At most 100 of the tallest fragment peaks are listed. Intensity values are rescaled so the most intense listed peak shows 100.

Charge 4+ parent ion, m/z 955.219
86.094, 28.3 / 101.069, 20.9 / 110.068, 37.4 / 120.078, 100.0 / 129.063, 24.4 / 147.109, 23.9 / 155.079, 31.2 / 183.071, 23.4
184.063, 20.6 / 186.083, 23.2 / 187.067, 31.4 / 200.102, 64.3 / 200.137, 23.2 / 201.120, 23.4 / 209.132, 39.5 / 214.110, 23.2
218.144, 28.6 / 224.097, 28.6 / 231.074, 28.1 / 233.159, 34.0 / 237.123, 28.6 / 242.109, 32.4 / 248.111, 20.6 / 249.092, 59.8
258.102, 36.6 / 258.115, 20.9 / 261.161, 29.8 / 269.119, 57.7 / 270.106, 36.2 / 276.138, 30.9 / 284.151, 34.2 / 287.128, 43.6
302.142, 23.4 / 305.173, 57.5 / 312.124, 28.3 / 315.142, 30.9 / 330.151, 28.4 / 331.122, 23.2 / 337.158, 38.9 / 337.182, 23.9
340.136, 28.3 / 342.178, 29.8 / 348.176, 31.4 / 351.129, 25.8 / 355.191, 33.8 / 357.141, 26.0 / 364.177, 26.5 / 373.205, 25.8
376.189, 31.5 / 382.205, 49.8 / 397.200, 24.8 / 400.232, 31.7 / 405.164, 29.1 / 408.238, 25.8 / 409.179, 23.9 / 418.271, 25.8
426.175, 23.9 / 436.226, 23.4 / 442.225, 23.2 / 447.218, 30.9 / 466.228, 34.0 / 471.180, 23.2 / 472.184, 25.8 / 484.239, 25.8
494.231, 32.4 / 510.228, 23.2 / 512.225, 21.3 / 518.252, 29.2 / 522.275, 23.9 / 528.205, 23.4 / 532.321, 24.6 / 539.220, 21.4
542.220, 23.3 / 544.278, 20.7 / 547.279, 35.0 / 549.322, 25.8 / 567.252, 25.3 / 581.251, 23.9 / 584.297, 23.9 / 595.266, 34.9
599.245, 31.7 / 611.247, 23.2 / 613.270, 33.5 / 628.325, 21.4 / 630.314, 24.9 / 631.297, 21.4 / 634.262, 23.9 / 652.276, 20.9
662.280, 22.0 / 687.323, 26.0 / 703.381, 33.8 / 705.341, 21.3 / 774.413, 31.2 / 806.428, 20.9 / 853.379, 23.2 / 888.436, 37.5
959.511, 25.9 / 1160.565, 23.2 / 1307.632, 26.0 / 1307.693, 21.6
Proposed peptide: QASITM(+15.99)GPSGNGGAAGAFLDAALAQHVFNSANAGNDLSAK (tentative, 60%)
Annotated peaks:
120.078,immonium F
200.102,b2+
269.119,b3-H2O+
305.173,y3+
382.205,b4-H2O+
287.128,b3+
337.158,internal-AQH
110.068,immonium H
258.102,internal-DAA
270.106,b3-NH3+
242.109,internal-GPS
400.232,b4+
447.218,internal-AFLD
218.144,y2+
224.097,internal-GPS-H2O
86.094,immonium L/I
357.141,internal-NAGN
687.323,b7-H2O+
373.205,internal-ASIT
418.271,y4+
484.239,b5-NH3+
630.314,b6-H2O+
581.251,y12++
147.109,y1+
584.297,b6-CH4SO+
183.071,b2-NH3+
201.120,y2-NH3+
436.226,y9-H2O++
186.083,internal-GGA
200.137,y2-H2O+
631.297,b6-NH3+
705.341,b7+
101.069,a1+

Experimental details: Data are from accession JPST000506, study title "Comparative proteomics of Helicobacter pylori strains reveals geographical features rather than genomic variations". The digestion used trypsin.